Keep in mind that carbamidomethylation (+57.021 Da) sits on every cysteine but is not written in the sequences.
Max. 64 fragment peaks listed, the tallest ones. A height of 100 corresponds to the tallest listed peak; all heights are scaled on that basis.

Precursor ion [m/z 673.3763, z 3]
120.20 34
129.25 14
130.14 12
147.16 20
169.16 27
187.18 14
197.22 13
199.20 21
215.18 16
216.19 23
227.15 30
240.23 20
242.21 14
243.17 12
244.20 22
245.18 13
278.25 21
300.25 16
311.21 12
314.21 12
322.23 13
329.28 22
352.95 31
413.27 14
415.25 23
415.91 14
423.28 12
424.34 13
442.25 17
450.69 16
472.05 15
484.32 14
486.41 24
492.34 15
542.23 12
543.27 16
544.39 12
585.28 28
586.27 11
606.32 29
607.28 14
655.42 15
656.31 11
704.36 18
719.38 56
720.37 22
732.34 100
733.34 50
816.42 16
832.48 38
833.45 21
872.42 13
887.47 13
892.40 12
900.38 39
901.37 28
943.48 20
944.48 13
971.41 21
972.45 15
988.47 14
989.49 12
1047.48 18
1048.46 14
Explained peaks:
mz,ion
147.16,y1
278.25,y2
492.34,y4
606.32,y5
719.38,y6
832.48,y7
1047.48,y9
484.32,b4
585.28,b5
732.34,b6
415.25,b7++
900.38,b8
450.69,b8++
971.41,b9
486.41,b9++
242.21,a2
704.36,a6
120.20,Imm-F
586.27,b5 iso1
607.28,y5 iso1
720.37,y6 iso1
733.34,b6 iso1
833.45,y7 iso1
901.37,b8 iso1
972.45,b9 iso1
1048.46,y9 iso1
Proposed sequence: IRVDTFPAASQLINTLMK [0.99]
Modifications: none
Formula: C90H152N24O26S
Theoretical neutral mass: 2017.1030 Da
Error: +2.0 ppm
Share of listed intensity explained: 54%
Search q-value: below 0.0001

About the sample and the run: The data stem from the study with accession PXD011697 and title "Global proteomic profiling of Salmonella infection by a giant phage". The sample comes from Salmonella phage SPN3US. Sample details: material: cells; medium: M9CA medium with glucose. Digestion enzyme: trypsin. Acquisition was done on Orbitrap Fusion Lumos. Low-resolution MS/MS; allow 0.5 m/z on fragment masses.